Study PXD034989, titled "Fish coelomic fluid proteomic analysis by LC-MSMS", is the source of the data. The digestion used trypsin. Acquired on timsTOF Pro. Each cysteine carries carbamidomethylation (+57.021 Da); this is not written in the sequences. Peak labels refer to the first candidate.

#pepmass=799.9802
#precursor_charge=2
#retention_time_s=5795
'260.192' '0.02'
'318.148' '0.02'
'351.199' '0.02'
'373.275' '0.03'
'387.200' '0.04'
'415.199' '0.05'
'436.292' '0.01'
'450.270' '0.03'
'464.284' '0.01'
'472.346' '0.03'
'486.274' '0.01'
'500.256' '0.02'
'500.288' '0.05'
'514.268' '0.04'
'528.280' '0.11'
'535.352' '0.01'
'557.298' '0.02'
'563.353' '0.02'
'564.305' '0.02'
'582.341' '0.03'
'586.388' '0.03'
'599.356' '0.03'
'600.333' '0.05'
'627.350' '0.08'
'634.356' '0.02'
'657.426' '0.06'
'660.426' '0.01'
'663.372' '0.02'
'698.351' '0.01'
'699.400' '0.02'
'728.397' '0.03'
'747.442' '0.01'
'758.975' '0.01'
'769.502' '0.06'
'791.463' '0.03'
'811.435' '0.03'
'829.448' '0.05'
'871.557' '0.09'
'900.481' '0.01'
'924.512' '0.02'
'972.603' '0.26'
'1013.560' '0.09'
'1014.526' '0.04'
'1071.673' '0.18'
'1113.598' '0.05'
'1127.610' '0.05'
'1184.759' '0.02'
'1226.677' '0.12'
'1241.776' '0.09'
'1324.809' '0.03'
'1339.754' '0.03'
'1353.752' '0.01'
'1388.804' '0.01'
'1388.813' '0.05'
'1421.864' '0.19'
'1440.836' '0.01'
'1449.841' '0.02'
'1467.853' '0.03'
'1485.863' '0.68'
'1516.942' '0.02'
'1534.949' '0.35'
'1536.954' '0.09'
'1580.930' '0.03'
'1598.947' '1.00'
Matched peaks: 373.275 (y3); 472.346 (y4); 586.388 (y5); 657.426 (y6); 871.557 (y8); 972.603 (y9); 1071.673 (y10); 1184.759 (y11); 1241.776 (y12); 1388.813 (y13); 1485.863 (y14); 415.199 (b4); 528.280 (b5); 627.350 (b6); 728.397 (b7); 829.448 (b8); 1013.560 (b10); 1127.610 (b11); 1226.677 (b12); 1339.754 (b13); 1324.809 (y13-CH4SO); 1421.864 (y14-CH4SO); 1467.853 (y14-H2O); 351.199 (b4-CH4SO); 464.284 (b5-CH4SO); 563.353 (b6-CH4SO); 811.435 (b8-H2O); 924.512 (b9-H2O); 500.288 (a5); 599.356 (a6); 791.463 (precursor-NH3²⁺); 1598.947 (precursor); 318.148 (M[Oxidation]GL internal); 514.268 (PM[Oxidation]GLV internal)
Peptide: LPM[Oxidation]GLVTTLANVLLK (0.99)
Mods: oxidation on M3
Mass error: -1.2 ppm
Backbone bonds with an ion: 13 of 14
Protein match: Vitellogenin-2-like (LOC116055329, A0A8D0ADA5)
Location: 558-572
Observed mass: 1597.946 Da
Order taken from the database: L14-K15